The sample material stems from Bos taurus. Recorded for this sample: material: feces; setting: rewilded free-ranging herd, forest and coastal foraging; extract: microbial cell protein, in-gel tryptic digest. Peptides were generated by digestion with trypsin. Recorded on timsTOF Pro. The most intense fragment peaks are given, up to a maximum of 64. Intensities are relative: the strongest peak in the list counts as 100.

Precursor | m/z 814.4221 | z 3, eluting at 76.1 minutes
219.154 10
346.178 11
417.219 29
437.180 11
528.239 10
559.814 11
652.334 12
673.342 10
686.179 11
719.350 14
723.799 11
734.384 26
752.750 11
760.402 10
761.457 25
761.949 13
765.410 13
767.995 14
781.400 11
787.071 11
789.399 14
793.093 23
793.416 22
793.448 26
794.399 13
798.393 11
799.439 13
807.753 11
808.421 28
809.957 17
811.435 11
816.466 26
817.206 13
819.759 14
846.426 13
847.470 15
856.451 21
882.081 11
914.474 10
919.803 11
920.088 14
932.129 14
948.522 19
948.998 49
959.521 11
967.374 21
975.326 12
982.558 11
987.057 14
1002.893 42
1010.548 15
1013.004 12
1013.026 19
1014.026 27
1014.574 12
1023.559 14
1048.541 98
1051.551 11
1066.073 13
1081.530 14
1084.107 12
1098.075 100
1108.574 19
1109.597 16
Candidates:
- VM[Oxidation]VAEALDISRETYLAILM[Oxidation]DR (confidence 90%)
Modifications: oxidation on M2 and oxidation on M19
Elemental formula: C105H177N27O35S2
Calculated monoisotopic mass: 2440.2342 Da
Precursor mass error: +4.2 ppm
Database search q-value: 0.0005
Order taken from the database: E5-L7, D8-T13, A16-L18, M19-R21
Annotated peaks:
mz,ion
346.178,b3+
417.219,b4+
437.180,y3+
528.239,b5-H2O+
734.384,y6+
781.400,y20+++
793.093,p-CH4SO+++
808.421,p-H2O+++
847.470,y7+
856.451,y14++
1010.548,y8+
1013.026,y17++
1048.541,y18++
1066.073,y19-CH4SO++
1098.075,y19++